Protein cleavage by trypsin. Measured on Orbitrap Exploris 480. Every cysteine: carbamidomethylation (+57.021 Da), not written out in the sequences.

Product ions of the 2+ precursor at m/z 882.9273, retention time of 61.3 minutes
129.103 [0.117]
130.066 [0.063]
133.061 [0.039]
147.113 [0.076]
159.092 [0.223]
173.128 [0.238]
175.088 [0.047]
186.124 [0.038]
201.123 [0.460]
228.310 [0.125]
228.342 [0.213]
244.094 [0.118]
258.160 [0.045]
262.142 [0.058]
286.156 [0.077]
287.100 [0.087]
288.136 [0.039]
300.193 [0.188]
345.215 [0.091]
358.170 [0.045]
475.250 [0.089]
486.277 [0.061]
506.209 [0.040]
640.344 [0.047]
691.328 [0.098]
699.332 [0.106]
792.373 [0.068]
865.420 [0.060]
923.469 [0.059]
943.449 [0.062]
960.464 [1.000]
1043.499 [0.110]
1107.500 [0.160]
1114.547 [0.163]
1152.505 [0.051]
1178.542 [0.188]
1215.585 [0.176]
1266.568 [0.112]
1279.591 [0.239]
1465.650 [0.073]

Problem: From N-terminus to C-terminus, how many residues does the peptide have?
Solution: Residues: 16.

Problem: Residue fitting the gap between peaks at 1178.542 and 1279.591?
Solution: The residue matching the gap of 101.049 is threonine (T), residue mass 101.048.

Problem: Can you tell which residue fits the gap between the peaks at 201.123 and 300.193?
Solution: The distance between the peaks is 99.070, which fits the residue mass of valine (V), 99.068.

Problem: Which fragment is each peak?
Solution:
m/z 129.103: y1-H2O
m/z 147.113: y1
m/z 159.092: imm(W)
m/z 173.128: a2
m/z 201.123: b2
m/z 244.094: internal EN
m/z 258.160: internal VW-CO
m/z 262.142: y2
m/z 286.156: internal VW
m/z 288.136: internal WT
m/z 300.193: b3
m/z 475.250: y4
m/z 486.277: b4
m/z 506.209: internal WTAM(ox)
m/z 640.344: b6-H2O
m/z 691.328: y6
m/z 792.373: y7
m/z 943.449: y9-NH3
m/z 960.464: y9
m/z 1043.499: y10-CH4SO
m/z 1107.500: y10
m/z 1178.542: y11
m/z 1215.585: y12-CH4SO
m/z 1279.591: y12
m/z 1465.650: y13

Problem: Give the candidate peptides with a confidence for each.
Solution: TVVWTAM(ox)PATSENVDK
Probability correct: 0.99

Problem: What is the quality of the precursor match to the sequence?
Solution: m/z calculated: 882.9273. Resulting error: 0.0 ppm.

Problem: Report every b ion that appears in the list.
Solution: b2, b3 and b4.

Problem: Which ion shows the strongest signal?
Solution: The ion observed at m/z 960.464 is y9. It represents the last 9 residues (PATSENVDK), charge 1+.